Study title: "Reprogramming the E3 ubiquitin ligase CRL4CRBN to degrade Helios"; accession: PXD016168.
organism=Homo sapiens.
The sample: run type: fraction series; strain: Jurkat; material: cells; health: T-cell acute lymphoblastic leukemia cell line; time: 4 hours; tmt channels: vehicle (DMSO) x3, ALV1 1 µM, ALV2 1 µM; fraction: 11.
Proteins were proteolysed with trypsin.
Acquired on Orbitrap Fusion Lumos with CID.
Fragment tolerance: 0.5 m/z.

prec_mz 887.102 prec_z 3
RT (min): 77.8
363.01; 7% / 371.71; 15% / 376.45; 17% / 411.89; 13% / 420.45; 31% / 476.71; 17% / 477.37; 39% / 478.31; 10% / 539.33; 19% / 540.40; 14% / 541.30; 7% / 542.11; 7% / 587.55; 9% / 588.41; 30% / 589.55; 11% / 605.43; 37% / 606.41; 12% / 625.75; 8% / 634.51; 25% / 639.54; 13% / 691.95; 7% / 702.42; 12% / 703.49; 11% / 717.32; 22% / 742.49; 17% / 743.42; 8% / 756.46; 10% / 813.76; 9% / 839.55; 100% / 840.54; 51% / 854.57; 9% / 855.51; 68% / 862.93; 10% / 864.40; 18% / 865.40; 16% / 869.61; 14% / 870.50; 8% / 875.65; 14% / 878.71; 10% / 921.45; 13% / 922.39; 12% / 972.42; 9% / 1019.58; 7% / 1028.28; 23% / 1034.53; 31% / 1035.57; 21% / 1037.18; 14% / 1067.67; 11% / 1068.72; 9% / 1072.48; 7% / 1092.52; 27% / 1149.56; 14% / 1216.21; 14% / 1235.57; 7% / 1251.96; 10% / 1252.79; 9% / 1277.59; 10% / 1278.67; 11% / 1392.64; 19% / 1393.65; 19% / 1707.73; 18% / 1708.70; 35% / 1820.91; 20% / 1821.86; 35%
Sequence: (tmt)-NEDEFGLNEDAEDLPHQTK(tmt)
ID confidence: very high
PTMs: a TMT 6/10/11-plex tag on the N-terminus and a TMT 6/10/11-plex tag on K19
Chemical formula: C108[13C]8H177N27[15N]2O42
Backbone bonds with an ion: 14 of 18
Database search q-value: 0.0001
Protein match: DmX-like protein 1 (DMXL1, Q9Y485)
Residues: 2090-2108
Species: Homo sapiens
Peak assignments: 839.55 (y5), 840.54 (y5 isotope), 477.37 (y2), 605.43 (y3), 1034.53 (b7), 420.45 (y5++), 588.41 (b3 or y3-NH3), 634.51 (y9++), 1028.28 (b16++ or y16-NH3++), 717.32 (b4), 1035.57 (b7 isotope), 1820.91 (b14), 1392.64 (b10), 1393.65 (b10 isotope), 1707.73 (b13), 864.40 (b5), 742.49 (y4), 376.45 (y1), 371.71 (y4++), 1149.56 (y18-H2O++), 639.54 (b9++), 921.45 (b6), 606.41 (y3 isotope), 1067.67 (y7), 478.31 (y2 isotope), 1277.59 (b9), 756.46 (y11++), 972.42 (y15++), 854.57 (b13++), 813.76 (y12++), 1068.72 (y7 isotope), 743.42 (y4 isotope), 691.95 (y10++)